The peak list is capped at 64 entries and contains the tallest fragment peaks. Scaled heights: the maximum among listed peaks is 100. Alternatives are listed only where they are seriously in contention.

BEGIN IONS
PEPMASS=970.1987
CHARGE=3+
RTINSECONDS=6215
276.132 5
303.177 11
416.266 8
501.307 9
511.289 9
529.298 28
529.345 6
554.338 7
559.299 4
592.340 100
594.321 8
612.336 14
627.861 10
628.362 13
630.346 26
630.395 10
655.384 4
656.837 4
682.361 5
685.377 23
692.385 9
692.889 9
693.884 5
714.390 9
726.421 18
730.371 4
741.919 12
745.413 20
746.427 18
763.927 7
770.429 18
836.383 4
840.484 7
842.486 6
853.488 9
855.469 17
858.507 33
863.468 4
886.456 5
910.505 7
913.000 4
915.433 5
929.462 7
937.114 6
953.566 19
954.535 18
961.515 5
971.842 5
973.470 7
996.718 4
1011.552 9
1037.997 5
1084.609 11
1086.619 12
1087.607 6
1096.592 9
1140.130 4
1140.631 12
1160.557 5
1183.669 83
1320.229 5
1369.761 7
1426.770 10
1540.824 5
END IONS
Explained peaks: -
Likeliest peptide: not identified

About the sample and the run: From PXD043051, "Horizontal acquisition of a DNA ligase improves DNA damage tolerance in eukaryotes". The sample was sourced from Adineta vaga. Recorded for this sample: material: whole animal soluble protein extract. Digested with trypsin. MS/MS acquired on timsTOF Pro.